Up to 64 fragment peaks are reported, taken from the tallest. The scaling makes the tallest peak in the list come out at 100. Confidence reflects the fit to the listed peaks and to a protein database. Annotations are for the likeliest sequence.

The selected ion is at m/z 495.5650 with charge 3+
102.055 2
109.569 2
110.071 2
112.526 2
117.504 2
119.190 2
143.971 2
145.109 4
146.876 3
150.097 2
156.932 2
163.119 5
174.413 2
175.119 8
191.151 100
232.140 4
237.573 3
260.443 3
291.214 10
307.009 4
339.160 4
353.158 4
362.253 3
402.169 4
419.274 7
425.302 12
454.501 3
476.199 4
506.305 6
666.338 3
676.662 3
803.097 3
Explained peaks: 102.055 = imm. E | 145.109 = tag ion | 232.140 = a1 | 291.214 = y1 | 353.158 = b4++ | 362.253 = y2 | 419.274 = y3 | 506.305 = y4 | 666.338 = y5
Plausible peptides:
- [iTRAQ4plex]-DRC[Carbamidomethyl]ENC[Carbamidomethyl]SGAK[iTRAQ4plex] (99%)
Chemical formula: C51[13C]6H97N19[15N]2O21S2
Precursor mass error: -1.3 ppm
Matched intensity: 20%
Source protein: DnaJ homolog subfamily A member 4 (Dnaja4, Q9JMC3)
Position in protein: 192-201
Taxon: Mus musculus
Neutral mass: 1483.673 Da
Residues whose order the peaks leave open: D1-E4

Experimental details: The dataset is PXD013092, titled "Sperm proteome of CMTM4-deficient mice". Species of origin: Mus musculus. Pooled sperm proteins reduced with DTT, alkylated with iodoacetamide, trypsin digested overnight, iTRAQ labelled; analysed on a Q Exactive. The sample: material: sperm; itraq mix: Cmtm4 knockout and wild type. The digesting enzyme was trypsin. MS instrument: Q Exactive.